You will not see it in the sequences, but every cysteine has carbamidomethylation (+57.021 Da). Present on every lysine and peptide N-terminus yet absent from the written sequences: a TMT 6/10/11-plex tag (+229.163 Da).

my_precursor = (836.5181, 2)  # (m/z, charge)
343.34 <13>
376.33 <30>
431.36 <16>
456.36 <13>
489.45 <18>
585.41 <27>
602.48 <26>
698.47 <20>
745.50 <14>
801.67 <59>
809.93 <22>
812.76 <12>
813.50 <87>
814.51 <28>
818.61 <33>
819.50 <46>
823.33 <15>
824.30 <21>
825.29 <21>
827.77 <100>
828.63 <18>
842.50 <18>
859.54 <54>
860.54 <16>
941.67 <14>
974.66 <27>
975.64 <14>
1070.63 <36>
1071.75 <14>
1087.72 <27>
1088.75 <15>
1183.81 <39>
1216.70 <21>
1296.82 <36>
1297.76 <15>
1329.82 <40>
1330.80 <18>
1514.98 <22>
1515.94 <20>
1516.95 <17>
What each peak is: 376.33 -> y1, 489.45 -> y2, 602.48 -> y3, 859.54 -> y5, 974.66 -> y6, 1087.72 -> y7, 1216.70 -> y8, 1329.82 -> y9, 343.34 -> b1, 456.36 -> b2, 585.41 -> b3, 698.47 -> b4, 813.50 -> b5, 941.67 -> b6, 1070.63 -> b7, 1183.81 -> b8, 1296.82 -> b9, 842.50 -> y5-NH3, 827.77 -> parent-H2O++, 814.51 -> b5 M+1, 860.54 -> y5 M+1, 975.64 -> y6 M+1, 1071.75 -> b7 M+1, 1088.75 -> y7 M+1, 1297.76 -> b9 M+1, 1330.80 -> y9 M+1
Peptide call: ILELDQELIK
Estimated probability: 99%
Alternatives: n/a
Molecular formula: C71[13C]8H136N14[15N]2O22
Calculated mass: 1671.0224 Da
Precursor mass error: -0.5 ppm
Share of listed intensity explained: 69%
Backbone bonds with an ion: 9 of 9
Observed mass: 1671.022 Da
Residues whose order the peaks leave open: none

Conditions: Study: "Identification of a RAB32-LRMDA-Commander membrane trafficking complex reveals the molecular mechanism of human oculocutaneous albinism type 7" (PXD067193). The sample derives from Homo sapiens. Sample conditions: material: GFP-trap pulldown from cultured cells; treatment: GFP-trap pull-down; method: TMT 10plex, high-pH fractionated, SPS-MS3, Proteome Discoverer result file. Digestion of the proteins employed trypsin. Fragmentation mode: CID. Expect fragment mass errors of up to 0.5 m/z.